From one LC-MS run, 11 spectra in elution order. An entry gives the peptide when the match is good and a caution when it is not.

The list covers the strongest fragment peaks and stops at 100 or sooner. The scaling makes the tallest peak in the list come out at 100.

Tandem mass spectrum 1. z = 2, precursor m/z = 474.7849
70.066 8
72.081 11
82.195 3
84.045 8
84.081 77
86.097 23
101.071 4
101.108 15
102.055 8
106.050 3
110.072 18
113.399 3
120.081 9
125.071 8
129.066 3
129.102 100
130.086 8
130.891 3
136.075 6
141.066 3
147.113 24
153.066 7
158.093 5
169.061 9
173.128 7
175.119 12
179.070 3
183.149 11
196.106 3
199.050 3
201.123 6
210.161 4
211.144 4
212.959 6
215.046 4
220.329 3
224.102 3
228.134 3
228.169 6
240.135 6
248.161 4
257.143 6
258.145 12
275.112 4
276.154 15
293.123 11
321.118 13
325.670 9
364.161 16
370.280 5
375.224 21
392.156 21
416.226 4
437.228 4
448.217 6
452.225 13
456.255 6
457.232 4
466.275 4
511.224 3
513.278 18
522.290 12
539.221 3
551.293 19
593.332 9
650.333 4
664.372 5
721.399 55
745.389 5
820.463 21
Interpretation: KVGIVGYGR, probability 99%
Molecular formula: C43H73N13O11 | Calculated monoisotopic mass: 947.5553 Da | Organism: Bos taurus
Annotated peaks: 84.081 immonium K-NH3 | 721.399 y7 | 86.097 immonium L/I | 820.463 y8 | 551.293 y5 | 101.108 a1 | 276.154 y5²⁺ | 452.225 y4 | 175.119 y1 | 72.081 immonium V | 136.075 immonium Y | 228.169 b2 | 158.093 y1-NH3 | 664.372 y6 | 210.161 b2-H2O | 466.275 precursor-NH3²⁺ | 211.144 b2-NH3

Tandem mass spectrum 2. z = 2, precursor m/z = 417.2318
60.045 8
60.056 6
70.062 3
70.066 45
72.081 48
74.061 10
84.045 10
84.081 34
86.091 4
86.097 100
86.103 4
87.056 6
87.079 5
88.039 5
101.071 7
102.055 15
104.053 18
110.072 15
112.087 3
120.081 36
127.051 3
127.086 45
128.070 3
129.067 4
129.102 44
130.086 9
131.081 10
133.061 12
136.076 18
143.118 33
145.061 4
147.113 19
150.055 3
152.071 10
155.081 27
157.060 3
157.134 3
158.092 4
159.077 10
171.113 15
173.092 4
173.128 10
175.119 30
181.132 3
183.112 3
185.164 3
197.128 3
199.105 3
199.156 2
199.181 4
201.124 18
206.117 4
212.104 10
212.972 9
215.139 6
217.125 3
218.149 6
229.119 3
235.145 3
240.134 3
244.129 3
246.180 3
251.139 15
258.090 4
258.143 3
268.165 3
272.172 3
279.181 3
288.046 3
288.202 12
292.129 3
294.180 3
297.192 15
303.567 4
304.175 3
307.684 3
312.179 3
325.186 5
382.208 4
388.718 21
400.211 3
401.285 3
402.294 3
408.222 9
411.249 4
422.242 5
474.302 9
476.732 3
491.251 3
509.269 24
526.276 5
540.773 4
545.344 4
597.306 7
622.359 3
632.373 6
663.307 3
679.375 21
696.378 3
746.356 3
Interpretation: GPGISGFAK, probability 90%
Molecular formula: C38H60N10O11 | Calculated monoisotopic mass: 832.4443 Da | Organism: Bos taurus
Annotated peaks: 86.097 immonium L/I | 70.066 immonium P | 127.086 a2 | 129.102 y1-H2O | 120.081 immonium F | 84.081 immonium K-NH3 | 155.081 b2 | 509.269 y5 | 679.375 y7 | 388.718 y8²⁺ | 147.113 y1 | 201.124 y2-NH3 | 297.192 a4 | 212.104 b3 | 130.086 y1-NH3 | 408.222 precursor-H2O²⁺ | 60.045 immonium S | 218.149 y2 | 422.242 y4 | 325.186 b4 | 622.359 y6 | 240.134 internal GIS-H2O | 292.129 internal SGF | 258.143 internal GIS | 268.165 internal PGI
Likely also present: YVGSM(ox)VADVHR, charge 3, m/z 417.20; its peaks: 175.119 y1 | 312.179 y2 | 411.249 y3 | 526.276 y4 | 597.306 y5 | 696.378 y6

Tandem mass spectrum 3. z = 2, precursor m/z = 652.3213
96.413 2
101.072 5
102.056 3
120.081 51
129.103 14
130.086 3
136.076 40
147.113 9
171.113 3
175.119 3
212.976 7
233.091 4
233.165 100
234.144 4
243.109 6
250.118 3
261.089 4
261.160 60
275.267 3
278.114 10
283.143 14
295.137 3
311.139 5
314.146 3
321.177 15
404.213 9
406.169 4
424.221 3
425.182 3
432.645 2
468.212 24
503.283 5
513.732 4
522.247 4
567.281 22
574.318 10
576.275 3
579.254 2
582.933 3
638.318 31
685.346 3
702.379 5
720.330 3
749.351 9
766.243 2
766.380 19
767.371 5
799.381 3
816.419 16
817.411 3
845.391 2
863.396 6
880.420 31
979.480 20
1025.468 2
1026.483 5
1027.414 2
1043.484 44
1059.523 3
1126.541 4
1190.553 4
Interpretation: IFYNQAVM(ox)SSK, probability 99%
Molecular formula: C58H90N14O18S | Calculated monoisotopic mass: 1302.6278 Da | Organism: Bos taurus
Annotated peaks: 233.165 a2 | 261.160 b2 | 120.081 immonium F | 1043.484 y9 | 136.076 immonium Y | 880.420 y8 | 638.318 y6 | 468.212 y4 | 567.281 y5 | 979.480 y9-CH4SO | 766.380 y7 | 816.419 y8-CH4SO | 321.177 y3 | 283.143 internal FY-CO | 129.103 y1-H2O | 574.318 y6-CH4SO | 278.114 internal YN | 147.113 y1 | 749.351 y7-NH3 | 404.213 y4-CH4SO | 863.396 y8-NH3 | 243.109 internal NQ | 702.379 y7-CH4SO | 311.139 internal FY | 503.283 y5-CH4SO | 101.072 immonium Q | 513.732 y9-NH3²⁺ | 1190.553 y10 | 234.144 y2 | 522.247 y9²⁺ | 406.169 internal YNQ | 250.118 internal YN-CO | 425.182 internal FYN | 314.146 internal NQA | 130.086 y1-NH3 | 720.330 b6-NH3 | 424.221 b3 | 171.113 internal AV | 1025.468 y9-H2O

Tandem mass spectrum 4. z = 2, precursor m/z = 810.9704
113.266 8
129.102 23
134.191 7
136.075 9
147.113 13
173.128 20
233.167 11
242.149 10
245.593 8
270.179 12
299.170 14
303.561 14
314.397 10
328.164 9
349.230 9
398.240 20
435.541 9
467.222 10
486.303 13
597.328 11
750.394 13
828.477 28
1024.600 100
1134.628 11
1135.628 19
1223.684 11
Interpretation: VGLQAQPVPDEIVKK, probability 90%
Molecular formula: C73H125N19O22 | Calculated monoisotopic mass: 1619.9247 Da | Organism: Bos taurus
Annotated peaks: 1024.600 y9 | 828.477 y7 | 129.102 a2 | 398.240 b4 | 1135.628 y10-NH3 | 299.170 internal GLQ | 147.113 y1 | 270.179 b3 | 597.328 b6 | 1223.684 y11 | 1134.628 y10-H2O | 242.149 internal LQ

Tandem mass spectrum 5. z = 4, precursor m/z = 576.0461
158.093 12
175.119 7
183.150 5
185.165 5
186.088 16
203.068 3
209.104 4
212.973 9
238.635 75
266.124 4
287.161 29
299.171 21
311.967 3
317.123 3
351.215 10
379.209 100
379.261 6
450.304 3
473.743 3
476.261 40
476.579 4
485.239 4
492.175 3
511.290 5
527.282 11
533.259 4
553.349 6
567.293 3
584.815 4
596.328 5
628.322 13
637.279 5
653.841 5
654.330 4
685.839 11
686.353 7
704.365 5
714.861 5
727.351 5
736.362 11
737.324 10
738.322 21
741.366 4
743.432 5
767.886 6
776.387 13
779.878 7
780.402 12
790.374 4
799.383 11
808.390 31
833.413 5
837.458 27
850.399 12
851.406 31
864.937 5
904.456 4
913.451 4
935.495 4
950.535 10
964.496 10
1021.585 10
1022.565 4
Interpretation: HAGLPPLGSTDSM(ox)ALGPRPGPEK, probability 99%
Molecular formula: C99H161N29O32S | Calculated monoisotopic mass: 2300.1583 Da | Organism: Bos taurus
Annotated peaks: 379.209 b4 | 238.635 b5²⁺ | 476.261 b5 | 808.390 y16²⁺ | 287.161 b6²⁺ | 837.458 y8 | 628.322 y12²⁺ | 776.387 y16-CH4SO²⁺ | 685.839 y13²⁺ | 736.362 y14²⁺ | 799.383 y16-H2O²⁺ | 527.282 y5 | 1021.585 y10 | 351.215 a4 | 950.535 y9 | 779.878 y15²⁺ | 596.328 y12-CH4SO²⁺ | 704.365 y14-CH4SO²⁺ | 864.937 y17²⁺ | 511.290 y10²⁺ | 653.841 y13-CH4SO²⁺ | 727.351 y14-H2O²⁺ | 913.451 y18²⁺ | 584.815 y11²⁺ | 904.456 y18-H2O²⁺ | 209.104 b2 | 266.124 b3 | 203.068 internal DS

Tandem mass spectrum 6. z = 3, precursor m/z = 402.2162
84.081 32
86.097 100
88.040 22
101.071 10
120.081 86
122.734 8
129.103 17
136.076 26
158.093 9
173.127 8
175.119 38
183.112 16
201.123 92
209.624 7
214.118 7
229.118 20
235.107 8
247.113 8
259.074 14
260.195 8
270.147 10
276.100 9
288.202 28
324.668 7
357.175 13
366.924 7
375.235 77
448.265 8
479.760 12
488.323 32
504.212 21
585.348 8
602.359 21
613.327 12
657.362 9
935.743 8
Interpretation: DLQM(ox)VNISLR, probability 99%
Molecular formula: C50H89N15O17S | Calculated monoisotopic mass: 1203.6282 Da | Organism: Bos taurus
Annotated peaks: 86.097 immonium L/I | 201.123 a2 | 375.235 y3 | 175.119 y1 | 488.323 y4 | 288.202 y2 | 88.040 a1 | 602.359 y5 | 504.212 b4 | 229.118 b2 | 357.175 b3 | 479.760 y8-H2O²⁺ | 101.071 immonium Q | 158.093 y1-NH3 | 276.100 internal QM(ox) | 247.113 internal M(ox)V | 214.118 internal VN

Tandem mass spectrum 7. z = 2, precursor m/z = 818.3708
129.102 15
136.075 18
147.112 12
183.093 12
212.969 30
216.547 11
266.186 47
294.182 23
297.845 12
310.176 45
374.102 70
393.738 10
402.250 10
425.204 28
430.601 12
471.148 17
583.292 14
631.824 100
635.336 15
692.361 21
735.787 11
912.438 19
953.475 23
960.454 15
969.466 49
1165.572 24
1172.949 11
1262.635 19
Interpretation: (pyro)-QDM(ox)PPVGGYGPIDYK, probability 99%
Molecular formula: C74H106N16O24S | Calculated monoisotopic mass: 1634.7287 Da
Annotated peaks: 631.824 y12²⁺ | 374.102 b3 | 969.466 y9 | 310.176 y2 | 425.204 y3 | 1165.572 y11 | 294.182 internal PPV | 692.361 y6 | 912.438 y8 | 1262.635 y12 | 136.075 immonium Y | 471.148 b4 | 635.336 y5 | 129.102 y1-H2O | 583.292 y11²⁺ | 147.112 y1

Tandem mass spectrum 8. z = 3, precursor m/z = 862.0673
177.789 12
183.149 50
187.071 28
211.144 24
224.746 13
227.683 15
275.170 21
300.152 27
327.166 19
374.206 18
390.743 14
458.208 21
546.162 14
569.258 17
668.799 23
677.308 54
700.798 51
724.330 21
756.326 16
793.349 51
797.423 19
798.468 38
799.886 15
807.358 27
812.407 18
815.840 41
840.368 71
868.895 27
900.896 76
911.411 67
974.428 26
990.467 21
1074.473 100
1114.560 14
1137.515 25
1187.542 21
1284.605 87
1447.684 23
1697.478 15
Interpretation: SAMSVQSSLVM(ox)YPIYAYGSEEQK, probability 75%; else SAM(ox)SVQSSLVMYPIYAYGSEEQK, probability 10%
Too few site-determining ions to place the modification firmly.
Organism: Bos taurus
Annotated peaks under the best match: 1074.473 y9 | 1284.605 y11 | 840.368 y7 | 911.411 y8 | 677.308 y6 | 183.149 internal PI-CO | 1137.515 b11 | 211.144 internal PI | 1447.684 y12 | 275.170 y2 | 458.208 b5-H2O | 724.330 y12²⁺ | 1187.542 y10 | 374.206 internal YPI

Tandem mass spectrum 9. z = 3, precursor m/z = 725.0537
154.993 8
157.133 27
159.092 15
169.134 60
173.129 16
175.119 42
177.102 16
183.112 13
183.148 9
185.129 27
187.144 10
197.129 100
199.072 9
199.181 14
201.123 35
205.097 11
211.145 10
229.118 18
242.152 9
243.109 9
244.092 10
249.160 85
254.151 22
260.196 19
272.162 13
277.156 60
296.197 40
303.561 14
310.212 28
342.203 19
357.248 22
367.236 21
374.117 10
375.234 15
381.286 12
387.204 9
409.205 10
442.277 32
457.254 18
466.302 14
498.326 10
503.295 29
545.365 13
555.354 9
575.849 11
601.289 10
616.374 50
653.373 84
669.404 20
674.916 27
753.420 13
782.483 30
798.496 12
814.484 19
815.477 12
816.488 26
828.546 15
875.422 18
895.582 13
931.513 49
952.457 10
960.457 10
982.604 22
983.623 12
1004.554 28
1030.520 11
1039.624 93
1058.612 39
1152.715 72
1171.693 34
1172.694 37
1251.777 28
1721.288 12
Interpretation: AIAQSQSVQESLDSLLQSIR, probability 90%
Molecular formula: C91H157N27O34 | Calculated monoisotopic mass: 2172.1386 Da | Organism: Bos taurus
Annotated peaks: 616.374 y5 | 931.513 y8 | 175.119 y1 | 503.295 y4 | 185.129 b2 | 157.133 a2 | 816.488 y7 | 457.254 y8-H2O²⁺ | 375.234 y3 | 798.496 y7-H2O
Likely also present: VPVLGSLLNLPGIR, charge 2, m/z 724.45; its peaks: 197.129 b2 | 296.197 b3 | 442.277 y4 | 466.302 b5 | 669.404 y6 | 782.483 y7 | 982.604 y9 | 1039.624 y10 | 1251.777 y12

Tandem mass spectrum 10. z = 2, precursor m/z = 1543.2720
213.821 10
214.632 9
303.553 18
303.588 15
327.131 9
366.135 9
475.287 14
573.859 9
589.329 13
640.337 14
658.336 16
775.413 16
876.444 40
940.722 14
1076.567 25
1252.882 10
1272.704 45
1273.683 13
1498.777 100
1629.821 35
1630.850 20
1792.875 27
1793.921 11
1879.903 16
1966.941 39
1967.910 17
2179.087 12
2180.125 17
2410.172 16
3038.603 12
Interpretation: SSSTVTLGC(pam)LVSSYMPEPVTVTWNSGALK, probability 90%
Molecular formula: C135H217N33O45S2 | Calculated monoisotopic mass: 3084.5148 Da
Annotated peaks: 1498.777 y14 | 1272.704 y12 | 876.444 y8 | 1966.941 y18 | 1629.821 y15 | 1792.875 y16 | 1076.567 y10 | 2410.172 y22 | 775.413 y7 | 658.336 b7-H2O | 1879.903 y17 | 475.287 y5 | 589.329 y6 | 2179.087 y20

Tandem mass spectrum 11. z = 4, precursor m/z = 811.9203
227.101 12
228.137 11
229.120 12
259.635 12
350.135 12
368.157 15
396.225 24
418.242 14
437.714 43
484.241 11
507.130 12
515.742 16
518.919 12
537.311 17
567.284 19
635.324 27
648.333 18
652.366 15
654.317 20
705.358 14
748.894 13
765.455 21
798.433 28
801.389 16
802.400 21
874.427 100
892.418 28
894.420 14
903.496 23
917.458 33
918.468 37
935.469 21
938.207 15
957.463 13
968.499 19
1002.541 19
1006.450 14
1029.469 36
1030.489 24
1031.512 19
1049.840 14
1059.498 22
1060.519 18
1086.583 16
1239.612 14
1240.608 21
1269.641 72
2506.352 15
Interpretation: VLPLLQEALSAYFDSTNIPLGQPETEGVSR, probability 60%
Annotated peaks: 874.427 y8 | 1269.641 y12 | 437.714 y8²⁺ | 635.324 y12²⁺ | 396.225 internal PLGQ | 1059.498 y10 | 648.333 y6 | 652.366 internal PLLQEA | 418.242 y4 | 748.894 y14²⁺ | 350.135 internal FDS

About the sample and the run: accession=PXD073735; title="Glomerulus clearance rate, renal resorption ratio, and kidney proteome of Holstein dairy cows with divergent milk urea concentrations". Sample from Bos taurus. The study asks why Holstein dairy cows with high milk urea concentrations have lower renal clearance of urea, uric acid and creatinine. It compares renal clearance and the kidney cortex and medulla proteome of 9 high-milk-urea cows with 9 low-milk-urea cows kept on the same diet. Proteins were subjected to digestion with trypsin. Data were collected on Q Exactive HF.